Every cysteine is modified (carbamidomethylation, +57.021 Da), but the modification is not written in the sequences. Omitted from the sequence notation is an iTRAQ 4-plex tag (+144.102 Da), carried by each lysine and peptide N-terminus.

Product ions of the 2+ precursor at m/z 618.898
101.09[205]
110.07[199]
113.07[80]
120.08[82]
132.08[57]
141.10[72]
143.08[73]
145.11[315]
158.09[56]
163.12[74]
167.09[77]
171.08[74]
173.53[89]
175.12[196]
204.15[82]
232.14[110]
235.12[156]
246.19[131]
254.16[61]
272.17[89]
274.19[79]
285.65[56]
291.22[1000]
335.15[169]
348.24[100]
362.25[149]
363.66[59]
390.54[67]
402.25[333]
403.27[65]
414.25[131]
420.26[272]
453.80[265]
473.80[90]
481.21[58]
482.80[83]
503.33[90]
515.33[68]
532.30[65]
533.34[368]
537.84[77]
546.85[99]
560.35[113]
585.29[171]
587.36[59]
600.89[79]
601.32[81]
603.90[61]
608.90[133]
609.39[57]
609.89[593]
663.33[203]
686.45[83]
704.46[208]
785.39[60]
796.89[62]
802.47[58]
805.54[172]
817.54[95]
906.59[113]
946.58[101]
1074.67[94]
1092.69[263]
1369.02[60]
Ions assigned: 291.22 = y1 | 420.26 = y2 | 533.34 = y3 | 805.54 = y4 | 403.27 = y4(2+) | 906.59 = y5 | 453.80 = y5(2+) | 503.33 = y6(2+) | 232.14 = b1 | 704.46 = b4 | 817.54 = b5 | 946.58 = b6 | 473.80 = b6(2+) | 274.19 = y1-NH3 | 402.25 = y2-H2O | 515.33 = y3-H2O | 414.25 = b3-H2O | 686.45 = b4-H2O | 204.15 = a1 | 609.89 = precursor-H2O(2+) | 145.11 = whole tag
Peptide: SVTKLEK, 0.99
Modified residues: only the fixed ones
Theoretical neutral mass: 1235.7815 Da
Bond coverage: 6 of 6
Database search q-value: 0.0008
Protein: Tropomyosin alpha-1 chain (TPM1, P09493)
Residues: 245-251
Organism: Homo sapiens
Neutral mass: 1235.781 Da
Residues the ladder does not order: none

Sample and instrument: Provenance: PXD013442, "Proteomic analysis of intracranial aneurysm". Taxonomy: Homo sapiens. Recorded for this sample: material: brain vessel tissue; groups in itraq mix: control and three intracranial aneurysm subgroups (pooled). Cleavage enzyme: trypsin. For these measurements the instrument was LTQ Orbitrap and fragmentation was done by HCD.